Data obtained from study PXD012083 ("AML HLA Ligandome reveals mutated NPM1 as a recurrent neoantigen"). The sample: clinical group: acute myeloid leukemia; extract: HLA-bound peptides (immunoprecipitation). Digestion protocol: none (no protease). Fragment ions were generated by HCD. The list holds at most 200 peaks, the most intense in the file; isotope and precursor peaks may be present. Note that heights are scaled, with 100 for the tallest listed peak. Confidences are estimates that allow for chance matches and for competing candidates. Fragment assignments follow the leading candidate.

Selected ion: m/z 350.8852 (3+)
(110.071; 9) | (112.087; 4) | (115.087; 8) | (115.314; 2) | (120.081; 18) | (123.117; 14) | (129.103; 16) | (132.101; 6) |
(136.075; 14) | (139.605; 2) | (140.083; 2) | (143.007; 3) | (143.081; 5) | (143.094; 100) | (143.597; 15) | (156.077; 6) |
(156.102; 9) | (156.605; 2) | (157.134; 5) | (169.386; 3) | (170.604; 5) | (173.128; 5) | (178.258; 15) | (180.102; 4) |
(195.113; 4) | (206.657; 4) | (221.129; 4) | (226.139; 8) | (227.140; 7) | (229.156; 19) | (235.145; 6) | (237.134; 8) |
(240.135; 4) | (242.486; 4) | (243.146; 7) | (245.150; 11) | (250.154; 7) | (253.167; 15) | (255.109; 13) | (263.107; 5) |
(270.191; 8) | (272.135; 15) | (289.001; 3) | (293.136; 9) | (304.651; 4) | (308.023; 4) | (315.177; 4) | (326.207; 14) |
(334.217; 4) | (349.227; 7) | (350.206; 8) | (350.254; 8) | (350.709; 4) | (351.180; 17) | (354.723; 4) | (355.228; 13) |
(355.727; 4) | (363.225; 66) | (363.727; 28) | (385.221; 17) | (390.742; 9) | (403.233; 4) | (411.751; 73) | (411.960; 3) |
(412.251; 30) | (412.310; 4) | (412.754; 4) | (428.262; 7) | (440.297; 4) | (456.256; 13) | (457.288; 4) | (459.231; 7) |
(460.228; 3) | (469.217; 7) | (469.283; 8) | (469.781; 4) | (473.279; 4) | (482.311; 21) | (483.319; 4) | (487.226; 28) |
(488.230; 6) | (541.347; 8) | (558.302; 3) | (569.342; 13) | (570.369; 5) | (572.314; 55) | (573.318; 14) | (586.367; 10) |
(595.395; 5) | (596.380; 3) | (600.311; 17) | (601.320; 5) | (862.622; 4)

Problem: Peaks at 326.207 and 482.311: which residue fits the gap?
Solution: Gap 156.104: arginine (R), residue mass 156.101.

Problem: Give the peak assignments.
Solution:
- 411.751: b7++
- 363.225: b6++
- 412.251: b7++ M+1
- 363.727: b6++ M+1
- 482.311: y4
- 229.156: y2
- 385.221: b3
- 253.167: b2-NH3
- 326.207: y3
- 569.342: b5
- 456.256: b4
- 270.191: b2
- 541.347: a5
- 469.283: y8++
- 428.262: a4
- 132.101: y1
- 595.395: y5
- 412.754: b7++ M+2
- 469.781: y8++ M+1
- 112.087: R-NH3 immonium
- 483.319: y4 M+1
- 403.233: b7-NH3++

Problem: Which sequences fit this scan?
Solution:
  IRDALRPPL [high, 99%]

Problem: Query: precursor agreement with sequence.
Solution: Calculated m/z: 350.8855; error: -0.8 ppm.

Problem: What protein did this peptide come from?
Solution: Cytoskeleton-associated protein 5 (CKAP5, Q14008), residues 195 to 203.

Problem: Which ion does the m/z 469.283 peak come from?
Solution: mz=469.283; ion=y8++; description=the last 8 residues (RDALRPPL), charge 2+